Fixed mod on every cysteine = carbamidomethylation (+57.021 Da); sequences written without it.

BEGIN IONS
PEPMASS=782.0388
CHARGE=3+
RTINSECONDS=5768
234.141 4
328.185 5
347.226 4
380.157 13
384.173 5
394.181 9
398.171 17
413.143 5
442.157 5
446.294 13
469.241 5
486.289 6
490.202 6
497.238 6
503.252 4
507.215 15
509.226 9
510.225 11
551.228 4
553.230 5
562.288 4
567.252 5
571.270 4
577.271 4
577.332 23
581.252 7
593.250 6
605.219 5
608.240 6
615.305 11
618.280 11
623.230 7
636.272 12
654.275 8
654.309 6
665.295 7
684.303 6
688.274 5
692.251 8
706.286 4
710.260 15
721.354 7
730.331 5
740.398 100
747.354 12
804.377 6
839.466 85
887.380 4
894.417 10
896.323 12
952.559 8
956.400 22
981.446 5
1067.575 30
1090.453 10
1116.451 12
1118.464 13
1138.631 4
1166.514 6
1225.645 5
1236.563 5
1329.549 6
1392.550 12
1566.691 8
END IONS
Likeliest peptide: YSFVGETGDYSADIVYMVLSK [0.99]
Modifications: none
Mass error: -1.5 ppm
Explained intensity: 53%
Bond coverage: 13 of 20
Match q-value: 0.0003
Ions assigned: {"y2": 234.141, "internal DIV": 328.185, "y3": 347.226, "b3-H2O": 380.157, "internal VYM": 394.181, "b3": 398.171, "y4": 446.294, "a4": 469.241, "b4": 497.238, "y5": 577.332, "b6-H2O": 665.295, "y6": 740.398, "y7": 839.466, "y8": 952.559, "b9": 956.400, "y9": 1067.575, "y10": 1138.631, "y11": 1225.645, "b13": 1392.550}

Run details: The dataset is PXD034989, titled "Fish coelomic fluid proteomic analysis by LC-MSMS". Enzyme used for proteolysis: trypsin. Data were collected on timsTOF Pro.